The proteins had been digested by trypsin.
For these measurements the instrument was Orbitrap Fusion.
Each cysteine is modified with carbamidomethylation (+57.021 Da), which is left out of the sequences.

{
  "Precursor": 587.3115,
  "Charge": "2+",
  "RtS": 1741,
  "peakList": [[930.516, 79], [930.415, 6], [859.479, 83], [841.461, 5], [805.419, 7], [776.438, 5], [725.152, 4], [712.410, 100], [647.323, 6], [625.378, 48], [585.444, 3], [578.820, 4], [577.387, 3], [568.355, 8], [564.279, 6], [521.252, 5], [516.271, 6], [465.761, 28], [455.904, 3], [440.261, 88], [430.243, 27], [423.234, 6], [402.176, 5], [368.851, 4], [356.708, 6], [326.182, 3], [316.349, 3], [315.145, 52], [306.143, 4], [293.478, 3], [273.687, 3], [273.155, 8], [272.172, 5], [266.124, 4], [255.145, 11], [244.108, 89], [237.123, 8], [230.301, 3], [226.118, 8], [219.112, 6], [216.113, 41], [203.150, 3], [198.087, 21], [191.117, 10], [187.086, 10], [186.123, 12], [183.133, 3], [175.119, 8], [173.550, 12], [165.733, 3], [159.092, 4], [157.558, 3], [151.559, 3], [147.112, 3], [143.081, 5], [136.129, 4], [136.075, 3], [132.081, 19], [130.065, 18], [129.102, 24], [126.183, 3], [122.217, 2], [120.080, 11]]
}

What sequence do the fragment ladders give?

Precursor m/z 587.3115, charge 2+, neutral mass 1172.608 Da.

We read the y series from the C-terminus, starting from water plus a proton (19.018):
y1 175.119: +156.101 = R
y2 272.172: +97.053 = P
y4 440.261: +168.089 = perhaps A + P (order unknown)
y5 568.355: +128.094 = K
y6 625.378: +57.023 = G
y7 712.410: +87.032 = S
y8 859.479: +147.069 = F
y9 930.516: +71.037 = A
MH+ - last y ion: 243.10 = perhaps D + Q, or E + N, or G + W (order unknown)

b ladder, starting at 1.007 for a proton, read from the N-terminus:
b2 244.108: +243.101 = perhaps D + Q, or E + N, or G + W (order unknown)
b3 315.145: +71.037 = A

The steps fix [243.101 Da]AFSGK[168.089 Da]PR, where a mass stands for residues that they leave open.

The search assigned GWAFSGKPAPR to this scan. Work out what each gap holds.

The gap of 243.101 is GW, calculated 243.101.
The gap of 168.089 is PA, calculated 168.090.
Calculated mass 1172.609 Da; observed 1172.608 Da.

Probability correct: 99%
Identified fragments: 120.080 -> F immonium, 159.092 -> W immonium, 175.119 -> y1, 186.123 -> GK internal, 191.117 -> AF-28 internal, 216.113 -> a2, 219.112 -> AF internal, 244.108 -> b2, 255.145 -> y2-17, 272.172 -> y2, 273.155 -> SGK internal, 306.143 -> AFS internal, 315.145 -> b3, 326.182 -> y3-17, 356.708 -> y7^2, 423.234 -> y4-17, 430.243 -> y8^2, 440.261 -> y4, 465.761 -> y9^2, 568.355 -> y5, 625.378 -> y6, 712.410 -> y7, 841.461 -> y8-18, 859.479 -> y8, 930.516 -> y9